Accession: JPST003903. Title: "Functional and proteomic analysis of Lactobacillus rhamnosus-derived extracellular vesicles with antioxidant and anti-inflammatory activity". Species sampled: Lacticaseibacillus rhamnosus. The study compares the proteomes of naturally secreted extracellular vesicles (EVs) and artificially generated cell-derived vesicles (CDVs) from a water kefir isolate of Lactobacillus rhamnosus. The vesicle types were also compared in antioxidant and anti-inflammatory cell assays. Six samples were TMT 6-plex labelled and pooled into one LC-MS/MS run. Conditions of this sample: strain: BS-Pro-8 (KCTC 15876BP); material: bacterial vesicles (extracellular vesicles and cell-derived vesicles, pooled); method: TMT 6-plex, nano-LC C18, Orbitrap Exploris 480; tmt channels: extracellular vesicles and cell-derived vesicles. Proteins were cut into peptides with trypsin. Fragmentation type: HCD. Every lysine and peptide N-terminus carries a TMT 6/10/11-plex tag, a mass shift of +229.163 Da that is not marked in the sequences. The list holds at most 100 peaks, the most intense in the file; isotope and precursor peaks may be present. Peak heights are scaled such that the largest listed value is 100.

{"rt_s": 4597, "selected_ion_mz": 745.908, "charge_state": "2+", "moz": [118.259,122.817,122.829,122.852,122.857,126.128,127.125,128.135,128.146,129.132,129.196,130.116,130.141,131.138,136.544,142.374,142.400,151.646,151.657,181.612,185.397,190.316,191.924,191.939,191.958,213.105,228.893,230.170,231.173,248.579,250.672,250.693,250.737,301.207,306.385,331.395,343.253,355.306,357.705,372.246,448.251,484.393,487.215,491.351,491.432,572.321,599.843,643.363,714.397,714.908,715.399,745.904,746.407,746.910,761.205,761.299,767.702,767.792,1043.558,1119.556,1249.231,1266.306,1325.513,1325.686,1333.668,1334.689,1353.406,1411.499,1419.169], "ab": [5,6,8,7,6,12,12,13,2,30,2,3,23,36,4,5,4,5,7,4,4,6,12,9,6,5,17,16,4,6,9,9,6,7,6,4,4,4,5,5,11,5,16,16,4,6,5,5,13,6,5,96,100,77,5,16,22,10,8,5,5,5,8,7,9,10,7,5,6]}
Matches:
#1 AAAEAAITDVSSR, probability 90%
Chemical formula: C59[13C]4H108N17[15N]O23
Monoisotopic mass: 1489.7939 Da
Intensity explained: 58%
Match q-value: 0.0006
From protein: tRNA dimethylallyltransferase (miaA, A0AAP8LWN3)
Location: 82-94
Neutral mass: 1489.801 Da
Residues whose order the peaks leave open: A3-E4, I7-D9, V10-R13
Peak identities:
- precursor++ isotope, 746.41
- precursor++, 745.90
- precursor++ 2nd isotope, 746.91
- tag reporter, 131.14
- tag reporter, 129.13
- tag reporter, 130.14
- cleaved tag, 230.17
- tag reporter, 128.14
- b6+, 714.40
- tag reporter, 127.13
- tag reporter, 126.13
- y4+, 448.25
- b9+, 1043.56
- b1+, 301.21
- b4+, 572.32
- b2+, 372.25
- b5+, 643.36
- y11+, 1119.56
- b6+ isotope, 715.40
- cleaved tag isotope, 231.17